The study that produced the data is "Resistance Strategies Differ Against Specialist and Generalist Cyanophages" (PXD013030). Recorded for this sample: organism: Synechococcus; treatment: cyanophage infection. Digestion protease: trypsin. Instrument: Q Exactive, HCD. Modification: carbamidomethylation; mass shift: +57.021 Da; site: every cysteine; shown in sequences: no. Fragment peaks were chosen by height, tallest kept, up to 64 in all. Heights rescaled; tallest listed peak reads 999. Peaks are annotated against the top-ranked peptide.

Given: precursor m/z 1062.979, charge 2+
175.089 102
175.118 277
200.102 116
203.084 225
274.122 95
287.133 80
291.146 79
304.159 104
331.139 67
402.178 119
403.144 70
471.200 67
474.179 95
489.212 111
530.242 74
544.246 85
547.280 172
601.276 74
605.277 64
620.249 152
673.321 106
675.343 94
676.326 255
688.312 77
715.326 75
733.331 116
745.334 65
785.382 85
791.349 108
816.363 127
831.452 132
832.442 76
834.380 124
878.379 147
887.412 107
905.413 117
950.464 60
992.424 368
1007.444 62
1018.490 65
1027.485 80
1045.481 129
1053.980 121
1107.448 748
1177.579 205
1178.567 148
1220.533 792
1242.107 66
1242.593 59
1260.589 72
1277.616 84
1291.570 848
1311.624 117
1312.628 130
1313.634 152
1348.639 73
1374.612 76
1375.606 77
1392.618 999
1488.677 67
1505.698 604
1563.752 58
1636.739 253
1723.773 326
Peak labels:
1392.618 → y13
1291.570 → y12
1220.533 → y11
1107.448 → y10
1505.698 → y14
992.424 → y9
1723.773 → y16
175.118 → y1
676.326 → y6
1636.739 → y15
203.084 → b2
547.280 → y5
620.249 → b6
878.379 → y8
816.363 → b8-H2O
834.380 → b8
402.178 → b4
905.413 → b9
733.331 → b7
200.102 → int AQ
489.212 → b5
791.349 → y7
887.412 → b9-H2O
304.159 → y2
175.089 → a2
274.122 → b3
287.133 → y2-NH3
1375.606 → y13-H2O isotope
1374.612 → y13-H2O
715.326 → b7-H2O
1488.677 → y14-NH3
471.200 → b5-H2O
331.139 → int MAQ
Leading candidate: AMAQSMLTALDNSDEGSVER, firm, 99%
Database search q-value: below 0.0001
Precursor neutral mass: 2123.943 Da
Order not shown by the fragments: A1-M2, G16-V18